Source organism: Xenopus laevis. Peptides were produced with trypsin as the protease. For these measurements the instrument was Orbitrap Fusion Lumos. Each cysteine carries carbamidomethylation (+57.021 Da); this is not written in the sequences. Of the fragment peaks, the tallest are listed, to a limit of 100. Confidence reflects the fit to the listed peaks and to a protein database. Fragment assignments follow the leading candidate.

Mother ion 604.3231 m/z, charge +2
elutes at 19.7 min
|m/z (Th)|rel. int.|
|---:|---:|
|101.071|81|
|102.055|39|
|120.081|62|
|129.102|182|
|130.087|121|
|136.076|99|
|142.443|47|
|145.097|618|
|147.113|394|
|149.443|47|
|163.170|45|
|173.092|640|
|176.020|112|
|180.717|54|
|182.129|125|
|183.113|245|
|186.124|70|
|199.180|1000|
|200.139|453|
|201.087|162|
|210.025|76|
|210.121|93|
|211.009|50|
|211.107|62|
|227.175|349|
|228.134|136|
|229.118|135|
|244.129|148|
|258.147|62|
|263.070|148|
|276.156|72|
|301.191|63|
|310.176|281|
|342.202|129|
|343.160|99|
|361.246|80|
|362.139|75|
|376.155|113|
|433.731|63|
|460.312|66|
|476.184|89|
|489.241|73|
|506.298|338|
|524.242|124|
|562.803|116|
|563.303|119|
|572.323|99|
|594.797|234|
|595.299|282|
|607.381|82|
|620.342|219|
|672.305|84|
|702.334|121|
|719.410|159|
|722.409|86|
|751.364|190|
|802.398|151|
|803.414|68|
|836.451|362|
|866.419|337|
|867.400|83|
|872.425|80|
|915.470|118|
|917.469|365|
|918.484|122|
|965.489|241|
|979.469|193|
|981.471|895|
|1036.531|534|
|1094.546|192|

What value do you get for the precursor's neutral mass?
First m/z − 1.00728, then × 2: 1206.632 Da.

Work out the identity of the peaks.
mz,ion
147.113,y1 +K
310.176,y2 +Y
506.298,y4 +PV
620.342,y5 +N
719.410,y6 +V
981.471,y8 +DM[+15.9949]
1094.546,y9 +L
227.175,b2 +IL
342.202,b3 +D
489.241,b4 +M[+15.9949]
129.102,y1-H2O
130.087,y1-NH3
917.469,y8-CH4SO
199.180,a2
572.323,parent-CH4SO++
362.139,internal-DM[+15.9949]V
376.155,internal-LDM[+15.9949]
476.184,internal-DM[+15.9949]VN
136.076,imm Y

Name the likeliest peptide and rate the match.
ILDM[+15.9949]VNPVYK (confidence 0.99)

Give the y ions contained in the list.
y1, y2, y4, y5, y6, y8 and y9.

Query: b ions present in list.
b2, b3 and b4.